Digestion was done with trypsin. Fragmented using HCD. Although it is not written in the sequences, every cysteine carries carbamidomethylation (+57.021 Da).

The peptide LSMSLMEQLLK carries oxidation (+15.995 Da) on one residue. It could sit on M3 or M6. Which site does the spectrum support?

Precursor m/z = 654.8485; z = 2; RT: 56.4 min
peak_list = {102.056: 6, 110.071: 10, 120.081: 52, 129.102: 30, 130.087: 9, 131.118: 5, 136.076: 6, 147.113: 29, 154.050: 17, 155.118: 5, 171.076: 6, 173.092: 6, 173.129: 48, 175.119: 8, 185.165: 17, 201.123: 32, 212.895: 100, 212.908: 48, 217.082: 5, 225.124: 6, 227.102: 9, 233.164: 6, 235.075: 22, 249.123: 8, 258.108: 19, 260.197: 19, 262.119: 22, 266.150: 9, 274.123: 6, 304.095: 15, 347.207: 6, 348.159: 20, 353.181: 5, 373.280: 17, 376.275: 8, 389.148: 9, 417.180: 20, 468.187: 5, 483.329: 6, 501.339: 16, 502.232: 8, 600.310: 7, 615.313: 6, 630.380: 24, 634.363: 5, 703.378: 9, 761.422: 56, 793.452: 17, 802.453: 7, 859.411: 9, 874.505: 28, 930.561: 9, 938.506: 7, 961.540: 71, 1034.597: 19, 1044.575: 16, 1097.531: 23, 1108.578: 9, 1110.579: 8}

Assigned site M3: LSM(+15.99)SLMEQLLK. With the modification on M3 there is a fit to y6 at 761.422, y7 at 874.505 and y8 at 961.540; with it on M6 there is not.

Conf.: 99%
Marked peaks: imm. E at 102.056, y1-H2O at 129.102, y1-NH3 at 130.087, y1 at 147.113, a2 at 173.129, b2 at 201.123, y2 at 260.197, b3 at 348.159, y3 at 373.280, int MEQ at 389.148, b4-H2O at 417.180, y4-H2O at 483.329, y4 at 501.339, int LMEQ at 502.232, b6-CH4SO at 615.313, y5 at 630.380, y6 at 761.422, y7 at 874.505, y8 at 961.540, y9-CH4SO at 1044.575, y9 at 1108.578